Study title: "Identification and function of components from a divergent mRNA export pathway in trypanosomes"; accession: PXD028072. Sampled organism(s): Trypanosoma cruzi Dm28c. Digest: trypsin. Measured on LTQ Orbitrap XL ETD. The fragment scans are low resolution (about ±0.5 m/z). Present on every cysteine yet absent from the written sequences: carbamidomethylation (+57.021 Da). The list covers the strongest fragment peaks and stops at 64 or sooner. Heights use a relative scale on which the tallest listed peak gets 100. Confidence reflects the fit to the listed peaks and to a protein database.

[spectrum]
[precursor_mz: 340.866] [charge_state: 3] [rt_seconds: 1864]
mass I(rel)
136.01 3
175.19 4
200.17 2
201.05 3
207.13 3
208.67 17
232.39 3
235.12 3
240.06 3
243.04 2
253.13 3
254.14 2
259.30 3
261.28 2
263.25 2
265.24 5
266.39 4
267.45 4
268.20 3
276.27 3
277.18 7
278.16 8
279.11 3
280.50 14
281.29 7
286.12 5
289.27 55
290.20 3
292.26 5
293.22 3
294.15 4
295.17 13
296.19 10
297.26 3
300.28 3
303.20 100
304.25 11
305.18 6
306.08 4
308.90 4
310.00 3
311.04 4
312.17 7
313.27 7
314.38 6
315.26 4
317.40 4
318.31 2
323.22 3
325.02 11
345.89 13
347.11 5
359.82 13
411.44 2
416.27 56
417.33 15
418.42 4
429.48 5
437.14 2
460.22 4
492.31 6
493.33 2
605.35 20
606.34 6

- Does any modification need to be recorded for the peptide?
  No, nothing to report.

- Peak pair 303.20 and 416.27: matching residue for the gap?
  Difference 113.07, in line with leucine or isoleucine (L/I) (residue mass 113.08).

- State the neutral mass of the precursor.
  Evaluating 3 × (m/z − 1.00728) gives 1019.576 Da.

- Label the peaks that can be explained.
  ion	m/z
y1	175.19
y3²⁺	208.67
y2	303.20
b6²⁺	359.82
y3	416.27
y3 isotope	417.33
b4	492.31
b4 isotope	493.33
b5	605.35
b5 isotope	606.34

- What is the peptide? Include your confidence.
  1. YKEALLQR [99%]

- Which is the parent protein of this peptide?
  Uncharacterized protein (TCDM_06828, V5AVS0), residues 254 to 261.

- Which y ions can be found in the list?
  y1, y2 and y3.

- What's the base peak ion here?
  The peak at m/z 303.20 is y2: the last 2 residues (QR), charge 1+.

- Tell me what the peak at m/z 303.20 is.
  That peak, m/z 303.20, is y2: the last 2 residues (QR), charge 1+.